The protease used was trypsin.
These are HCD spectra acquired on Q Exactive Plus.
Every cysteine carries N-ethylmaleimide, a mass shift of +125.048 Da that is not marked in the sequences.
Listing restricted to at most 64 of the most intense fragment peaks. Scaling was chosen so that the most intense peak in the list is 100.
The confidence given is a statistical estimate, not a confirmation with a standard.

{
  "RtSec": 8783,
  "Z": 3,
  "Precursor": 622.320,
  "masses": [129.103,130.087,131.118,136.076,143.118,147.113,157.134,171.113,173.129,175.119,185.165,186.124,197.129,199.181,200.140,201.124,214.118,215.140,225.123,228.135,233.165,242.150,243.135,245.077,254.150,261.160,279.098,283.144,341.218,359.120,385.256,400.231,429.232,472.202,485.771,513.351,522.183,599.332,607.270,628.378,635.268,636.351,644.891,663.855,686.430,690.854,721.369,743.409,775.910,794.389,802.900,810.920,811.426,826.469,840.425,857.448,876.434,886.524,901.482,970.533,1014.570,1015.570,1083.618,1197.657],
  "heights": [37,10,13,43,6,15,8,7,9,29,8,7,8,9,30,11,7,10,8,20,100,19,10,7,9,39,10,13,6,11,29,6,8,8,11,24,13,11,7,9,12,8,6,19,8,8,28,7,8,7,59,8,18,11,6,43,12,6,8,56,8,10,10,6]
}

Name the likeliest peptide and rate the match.
LFYDENIINDDKPLR (prob. 99%)

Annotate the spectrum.
y1+ at 175.119 | y3+ at 385.256 | y4+ at 513.351 | y5+ at 628.378 | y6+ at 743.409 | y7+ at 857.448 | y7++ at 429.232 | y8+ at 970.533 | y8++ at 485.771 | y9+ at 1083.618 | y10+ at 1197.657 | y10++ at 599.332 | y11++ at 663.855 | y12++ at 721.369 | y13++ at 802.900 | y14++ at 876.434 | b2+ at 261.160 | y7-NH3+ at 840.425 | y13-NH3++ at 794.389 | a2+ at 233.165 | int(NI-CO) at 200.140 | int(NI) at 228.135 | int(DE) at 245.077 | int(YD) at 279.098 | int(NII) at 341.218 | int(DEN) at 359.120 | int(DENI) at 472.202 | int(YDEN) at 522.183 | Imm-Y at 136.076